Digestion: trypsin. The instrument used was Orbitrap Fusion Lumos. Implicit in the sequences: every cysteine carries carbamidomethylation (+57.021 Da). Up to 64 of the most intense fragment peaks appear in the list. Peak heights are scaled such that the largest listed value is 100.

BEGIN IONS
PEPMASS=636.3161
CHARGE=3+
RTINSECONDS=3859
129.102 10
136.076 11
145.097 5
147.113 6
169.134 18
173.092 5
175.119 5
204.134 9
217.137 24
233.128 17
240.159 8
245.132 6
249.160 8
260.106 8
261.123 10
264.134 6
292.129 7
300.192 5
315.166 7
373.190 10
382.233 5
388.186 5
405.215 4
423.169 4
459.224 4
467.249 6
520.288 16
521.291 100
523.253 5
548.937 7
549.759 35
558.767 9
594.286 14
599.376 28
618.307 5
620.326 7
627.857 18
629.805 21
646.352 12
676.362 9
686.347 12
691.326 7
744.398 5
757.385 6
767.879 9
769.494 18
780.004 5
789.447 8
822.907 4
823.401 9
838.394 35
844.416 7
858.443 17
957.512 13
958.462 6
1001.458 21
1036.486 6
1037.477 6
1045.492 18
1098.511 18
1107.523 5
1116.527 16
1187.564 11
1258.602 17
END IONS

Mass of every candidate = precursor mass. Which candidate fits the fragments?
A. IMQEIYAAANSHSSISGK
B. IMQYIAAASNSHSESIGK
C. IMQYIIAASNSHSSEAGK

Answer B: IMQYIAAASNSHSESIGK. Matched b and y ion counts: 5 for A, 18 for B and 8 for C.

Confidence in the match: 0.99
Peaks accounted for:
* 147.113 = y1
* 204.134 = y2
* 620.326 = y6
* 757.385 = y7
* 844.416 = y8
* 958.462 = y9
* 1045.492 = y10
* 523.253 = y10^2
* 1116.527 = y11
* 558.767 = y11^2
* 1187.564 = y12
* 594.286 = y12^2
* 1258.602 = y13
* 629.805 = y13^2
* 686.347 = y14^2
* 767.879 = y15^2
* 245.132 = b2
* 373.190 = b3
* 129.102 = y1-H2O
* 300.192 = y3-NH3
* 1098.511 = y11-H2O
* 549.759 = y11-H2O^2
* 822.907 = y16-H2O^2
* 823.401 = y16-NH3^2
* 217.137 = a2
* 405.215 = QYI internal
* 423.169 = MQY internal
* 136.076 = Imm-Y